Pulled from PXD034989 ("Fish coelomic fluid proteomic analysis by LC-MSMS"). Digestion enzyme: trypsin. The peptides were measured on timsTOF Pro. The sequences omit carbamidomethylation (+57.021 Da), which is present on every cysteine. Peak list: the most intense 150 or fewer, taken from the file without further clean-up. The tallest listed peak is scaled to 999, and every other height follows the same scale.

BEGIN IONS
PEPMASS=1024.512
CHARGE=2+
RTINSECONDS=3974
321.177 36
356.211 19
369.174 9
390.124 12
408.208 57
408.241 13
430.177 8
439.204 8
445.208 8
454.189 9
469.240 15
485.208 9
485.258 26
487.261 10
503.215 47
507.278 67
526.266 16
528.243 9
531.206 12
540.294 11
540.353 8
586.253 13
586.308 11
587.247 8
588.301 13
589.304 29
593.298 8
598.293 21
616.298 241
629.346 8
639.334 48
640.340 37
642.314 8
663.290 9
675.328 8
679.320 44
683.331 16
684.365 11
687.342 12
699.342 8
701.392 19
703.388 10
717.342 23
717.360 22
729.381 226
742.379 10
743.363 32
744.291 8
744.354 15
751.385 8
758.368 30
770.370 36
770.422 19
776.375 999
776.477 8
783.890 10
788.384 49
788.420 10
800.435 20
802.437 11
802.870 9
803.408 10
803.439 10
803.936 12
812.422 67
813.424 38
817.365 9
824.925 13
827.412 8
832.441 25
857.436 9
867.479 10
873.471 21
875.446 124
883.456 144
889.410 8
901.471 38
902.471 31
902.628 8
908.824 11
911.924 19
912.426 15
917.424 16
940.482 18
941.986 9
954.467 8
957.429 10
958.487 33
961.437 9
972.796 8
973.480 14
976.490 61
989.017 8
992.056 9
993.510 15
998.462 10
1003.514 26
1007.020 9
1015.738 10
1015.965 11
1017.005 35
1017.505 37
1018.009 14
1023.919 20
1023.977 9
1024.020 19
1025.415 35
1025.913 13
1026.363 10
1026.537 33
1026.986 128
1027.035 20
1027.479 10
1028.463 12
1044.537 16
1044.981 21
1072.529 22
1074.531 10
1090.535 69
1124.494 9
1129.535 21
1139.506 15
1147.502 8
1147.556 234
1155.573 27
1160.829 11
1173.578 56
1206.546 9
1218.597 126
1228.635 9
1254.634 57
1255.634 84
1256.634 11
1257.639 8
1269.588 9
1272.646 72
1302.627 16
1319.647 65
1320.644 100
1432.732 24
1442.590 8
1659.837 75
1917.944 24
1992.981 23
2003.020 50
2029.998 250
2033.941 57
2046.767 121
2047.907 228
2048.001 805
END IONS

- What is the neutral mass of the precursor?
  With 1.00728 as the proton mass, (m/z − 1.00728) × 2 = 2047.009 Da.

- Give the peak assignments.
  321.177 [y3], 408.208 [y4], 507.278 [y5], 679.320 [y7], 776.375 [y8], 875.446 [y9], 976.490 [y10], 1090.535 [y11], 1147.556 [y12], 1218.597 [y13], 1319.647 [y14], 1432.732 [y15], 485.258 [b4], 616.298 [b5], 729.381 [b6], 901.471 [b8], 958.487 [b9], 1072.529 [b10], 1173.578 [b11], 1272.646 [b12], 758.368 [y8-H2O], 857.436 [y9-H2O], 1129.535 [y12-H2O], 1302.627 [y14-NH3], 598.293 [b5-H2O], 812.422 [b7-H2O], 883.456 [b8-H2O], 940.482 [b9-H2O], 1155.573 [b11-H2O], 1254.634 [b12-H2O], 1255.634 [b12-NH3], 588.301 [a5], 701.392 [a6], 873.471 [a8], 1044.537 [a10], 369.174 [int VPGD], 503.215 [int LEEM], 813.424 [b7-H2O isotope], 902.471 [b8 isotope], 1256.634 [b12-NH3 isotope], 1257.639 [b12-NH3 2nd isotope], 1320.644 [y14 isotope]

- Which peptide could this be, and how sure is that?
    ILEEMITAGNTVPGDVSSSK (firm)

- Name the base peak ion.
  The m/z 776.375 peak is y8, meaning the last 8 residues (PGDVSSSK), charge 1+.

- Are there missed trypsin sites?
  Missed sites: 0.

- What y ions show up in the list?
  y3, y4, y5, y7, y8, y9, y10, y11, y12, y13, y14 and y15.